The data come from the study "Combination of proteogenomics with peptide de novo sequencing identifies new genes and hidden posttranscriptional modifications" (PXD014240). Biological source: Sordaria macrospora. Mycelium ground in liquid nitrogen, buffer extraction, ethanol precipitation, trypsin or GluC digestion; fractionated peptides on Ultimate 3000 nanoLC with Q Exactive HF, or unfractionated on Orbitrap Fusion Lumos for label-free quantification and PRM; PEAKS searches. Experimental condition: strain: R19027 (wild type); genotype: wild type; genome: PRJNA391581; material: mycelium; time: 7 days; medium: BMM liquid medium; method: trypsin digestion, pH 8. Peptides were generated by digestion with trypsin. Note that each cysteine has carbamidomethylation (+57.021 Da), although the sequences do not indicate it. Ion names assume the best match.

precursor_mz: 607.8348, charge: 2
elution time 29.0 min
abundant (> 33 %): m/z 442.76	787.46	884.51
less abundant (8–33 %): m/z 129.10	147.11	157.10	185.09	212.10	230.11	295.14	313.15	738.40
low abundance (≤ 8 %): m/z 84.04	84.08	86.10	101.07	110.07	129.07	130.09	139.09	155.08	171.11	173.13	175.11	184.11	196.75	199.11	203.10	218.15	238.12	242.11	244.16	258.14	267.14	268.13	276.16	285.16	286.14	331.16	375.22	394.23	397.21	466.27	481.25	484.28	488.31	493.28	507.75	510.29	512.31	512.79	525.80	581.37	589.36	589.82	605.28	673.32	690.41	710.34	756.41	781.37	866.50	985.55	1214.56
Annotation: 147.11 [y1] | 276.16 [y2] | 375.22 [y3] | 488.31 [y4] | 589.36 [y5] | 690.41 [y6] | 787.46 [y7] | 394.23 [y7++] | 884.51 [y8] | 442.76 [y8++] | 985.55 [y9] | 493.28 [y9++] | 129.07 [b2] | 230.11 [b3] | 331.16 [b4] | 129.10 [y1-H2O] | 130.09 [y1-NH3] | 258.14 [y2-H2O] | 866.50 [y8-H2O] | 484.28 [y9-H2O++] | 212.10 [b3-H2O] | 313.15 [b4-H2O] | 101.07 [a2] | 171.11 [internal-TP-CO] | 175.11 [internal-TT-CO] | 185.09 [internal-TT-H2O] | 199.11 [internal-TP] | 203.10 [internal-TT] | 397.21 [internal-TTPP] | 510.29 [internal-PPTTL] | 512.31 [internal-PTTLV] | 84.04 [imm E-H2O] | 84.08 [imm K-NH3] | 86.10 [imm L/I]
Proposed peptide: GATTPPTTLVEK [secure]
Bond coverage: 10 of 11
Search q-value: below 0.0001
Neutral mass: 1213.655 Da